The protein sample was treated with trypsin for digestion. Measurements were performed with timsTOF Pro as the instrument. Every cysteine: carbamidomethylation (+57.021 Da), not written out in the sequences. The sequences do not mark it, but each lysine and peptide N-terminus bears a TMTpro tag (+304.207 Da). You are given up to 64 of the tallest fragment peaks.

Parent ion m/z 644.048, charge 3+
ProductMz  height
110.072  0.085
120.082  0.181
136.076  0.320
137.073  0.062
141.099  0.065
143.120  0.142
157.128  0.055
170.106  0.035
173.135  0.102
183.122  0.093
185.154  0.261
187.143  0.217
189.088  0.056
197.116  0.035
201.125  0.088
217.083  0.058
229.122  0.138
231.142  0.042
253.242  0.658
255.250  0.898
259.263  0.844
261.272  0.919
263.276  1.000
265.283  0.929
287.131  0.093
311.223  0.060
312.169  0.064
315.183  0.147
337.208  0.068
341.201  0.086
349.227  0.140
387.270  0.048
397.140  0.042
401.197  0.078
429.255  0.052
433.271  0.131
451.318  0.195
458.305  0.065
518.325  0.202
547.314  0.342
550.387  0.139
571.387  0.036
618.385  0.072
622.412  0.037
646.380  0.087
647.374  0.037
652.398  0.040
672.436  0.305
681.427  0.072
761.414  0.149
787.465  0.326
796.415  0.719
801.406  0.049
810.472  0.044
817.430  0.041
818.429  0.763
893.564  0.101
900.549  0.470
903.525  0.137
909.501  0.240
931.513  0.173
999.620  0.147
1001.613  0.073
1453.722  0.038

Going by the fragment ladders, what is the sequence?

Neutral mass 1929.122 Da (precursor m/z 644.048, 3+).

y ladder, read from the C-terminal end, beginning with water plus a proton (19.018):
y(n) 387.270: +368.252 = residues not identified by this step
y(n) 458.305: +71.035 = A
y(n) 571.387: +113.082 = L/I
y(n) 672.436: +101.049 = T
y(n) 787.465: +115.029 = D
y(n) 900.549: +113.084 = L/I
y(n) 999.620: +99.071 = V
Remaining mass between the last y ion and MH+: 930.51 = residues not identified by this step

b-ion series, N-terminus onward, starting at 1.007 (a proton):
b1 433.271: +432.264 = Q with the terminal +304.21
b2 547.314: +114.043 = N
b3 646.380: +99.066 = V
b4 761.414: +115.034 = D
b5 818.429: +57.015 = G
b6 931.513: +113.084 = L/I

From these steps alone: QNVDGLVLDTLA[gap 368.252]. L = Leu or Ile.

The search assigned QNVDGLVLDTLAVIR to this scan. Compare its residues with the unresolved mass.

The gap of 368.252 is VIR, calculated 368.254.
Its calculated mass is 1929.122 Da, and the precursor gives 1929.122.

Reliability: 0.99
Fragment annotation:
y3: 387.270
y4: 458.305
y5: 571.387
y6: 672.436
y7: 787.465
y8: 900.549
y9: 999.620
b1: 433.271
b2: 547.314
b3: 646.380
b4: 761.414
b5: 818.429
b6: 931.513
b5-17: 801.406
a3: 618.385